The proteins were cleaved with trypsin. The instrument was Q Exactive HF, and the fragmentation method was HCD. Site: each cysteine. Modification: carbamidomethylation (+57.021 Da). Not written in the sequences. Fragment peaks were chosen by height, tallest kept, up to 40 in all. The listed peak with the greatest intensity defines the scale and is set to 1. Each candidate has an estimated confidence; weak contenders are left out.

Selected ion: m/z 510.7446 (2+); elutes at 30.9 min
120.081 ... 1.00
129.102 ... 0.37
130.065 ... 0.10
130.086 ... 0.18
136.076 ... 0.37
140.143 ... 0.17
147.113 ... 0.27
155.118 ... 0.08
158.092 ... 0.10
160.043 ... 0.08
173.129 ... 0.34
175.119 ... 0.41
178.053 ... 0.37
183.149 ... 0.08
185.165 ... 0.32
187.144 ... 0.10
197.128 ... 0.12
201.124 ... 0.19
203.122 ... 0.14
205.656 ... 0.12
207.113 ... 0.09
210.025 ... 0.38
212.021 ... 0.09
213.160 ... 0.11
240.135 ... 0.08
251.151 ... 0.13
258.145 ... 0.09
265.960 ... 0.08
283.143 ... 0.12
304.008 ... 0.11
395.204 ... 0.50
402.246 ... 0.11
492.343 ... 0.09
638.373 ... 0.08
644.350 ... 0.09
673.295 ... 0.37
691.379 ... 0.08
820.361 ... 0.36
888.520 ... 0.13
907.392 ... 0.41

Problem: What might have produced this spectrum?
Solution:
1) LSFYDGYR 0.99

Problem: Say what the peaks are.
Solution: 120.081 immonium F; 136.076 immonium Y; 158.092 y1-NH3; 173.129 a2; 175.119 y1; 201.124 b2; 395.204 y3; 673.295 y5; 820.361 y6; 907.392 y7

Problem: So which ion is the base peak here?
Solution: Identity of m/z 120.081: immonium F - the immonium ion of phenylalanine.

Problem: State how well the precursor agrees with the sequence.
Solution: Calc. m/z 510.7429, error +3.3 ppm.

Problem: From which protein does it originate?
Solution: 6-phosphogluconate dehydrogenase, decarboxylating (PGD, P52209), residues 427 to 434.